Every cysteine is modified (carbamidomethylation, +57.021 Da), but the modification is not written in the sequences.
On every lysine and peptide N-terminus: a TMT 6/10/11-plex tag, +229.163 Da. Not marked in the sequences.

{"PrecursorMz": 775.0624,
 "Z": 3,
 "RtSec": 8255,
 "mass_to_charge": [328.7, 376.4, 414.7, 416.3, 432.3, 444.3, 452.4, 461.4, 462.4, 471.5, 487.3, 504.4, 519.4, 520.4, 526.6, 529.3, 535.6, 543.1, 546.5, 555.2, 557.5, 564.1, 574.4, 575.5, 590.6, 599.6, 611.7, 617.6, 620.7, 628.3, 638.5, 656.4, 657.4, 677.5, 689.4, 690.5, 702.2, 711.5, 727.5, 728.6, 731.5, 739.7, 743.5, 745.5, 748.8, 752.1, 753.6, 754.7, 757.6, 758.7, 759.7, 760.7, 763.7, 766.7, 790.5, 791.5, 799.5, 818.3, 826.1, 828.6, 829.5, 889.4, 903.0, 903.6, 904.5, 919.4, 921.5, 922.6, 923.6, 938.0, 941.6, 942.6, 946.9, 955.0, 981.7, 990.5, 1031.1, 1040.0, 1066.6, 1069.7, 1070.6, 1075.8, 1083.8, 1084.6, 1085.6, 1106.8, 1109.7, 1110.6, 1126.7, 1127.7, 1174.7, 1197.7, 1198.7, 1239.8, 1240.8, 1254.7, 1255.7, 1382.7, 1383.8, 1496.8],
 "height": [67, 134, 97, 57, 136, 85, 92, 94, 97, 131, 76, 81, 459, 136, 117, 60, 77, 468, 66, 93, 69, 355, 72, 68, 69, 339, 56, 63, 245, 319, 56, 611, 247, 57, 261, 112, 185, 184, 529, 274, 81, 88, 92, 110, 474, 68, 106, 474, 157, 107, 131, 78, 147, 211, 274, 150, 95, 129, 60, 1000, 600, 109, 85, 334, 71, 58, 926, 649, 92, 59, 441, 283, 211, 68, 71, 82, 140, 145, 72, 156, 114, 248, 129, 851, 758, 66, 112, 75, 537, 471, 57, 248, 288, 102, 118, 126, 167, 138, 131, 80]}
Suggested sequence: WASDTMYLGQLTAHSSVAR [99%]
Molecular formula: C99[13C]4H160N27[15N]O31S | Theoretical neutral mass: 2322.1630 Da | Error: +1.0 ppm | Intensity explained: 63% | Cleavages seen: 15 of 18 | Observed mass: 2322.165 Da | Residues the ladder does not order: S16-R19
Matched peaks: {"828.6": "y8", "921.5": "b6", "1084.6": "b7", "922.6": "b6 M+1", "656.4": "y6", "829.5": "y8 M+1", "1126.7": "y11", "727.5": "y7", "748.8": "b11^2+", "1127.7": "y11 M+1", "519.4": "y5", "941.6": "y9", "564.1": "y11^2+", "628.3": "b9^2+", "942.6": "y9 M+1", "790.5": "b5", "728.6": "y7 M+1", "689.4": "b4", "1197.7": "b8", "657.4": "y6 M+1", "620.7": "y12^2+", "946.9": "b15^2+", "702.2": "y13^2+", "1069.7": "y10", "791.5": "b5 M+1", "1382.7": "b10", "432.3": "y4", "520.4": "y5 M+1", "1383.8": "b10 M+1", "471.5": "y9^2+", "818.3": "y15^2+", "1254.7": "b9", "1070.6": "y10 M+1", "690.5": "b4 M+1", "1109.7": "y11-NH3", "1239.8": "y12", "739.7": "b11-H2O^2+", "903.0": "b14^2+", "535.6": "y10^2+", "487.3": "b2", "1110.6": "y11-NH3 M+1", "574.4": "b3", "328.7": "y6^2+", "546.5": "a3", "416.3": "b1", "638.5": "y6-H2O"}

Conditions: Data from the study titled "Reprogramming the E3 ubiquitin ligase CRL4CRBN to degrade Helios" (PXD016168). The specimen is from Homo sapiens. Experimental condition: run type: fraction series; strain: Jurkat; material: cells; health: T-cell acute lymphoblastic leukemia cell line; time: 4 hours; tmt channels: vehicle (DMSO) x3, ALV1 1 µM, ALV2 1 µM; fraction: 18. Protease used: trypsin. The instrument in this experiment was Orbitrap Fusion Lumos; ions were fragmented by CID. Expect fragment mass errors of up to 0.5 m/z.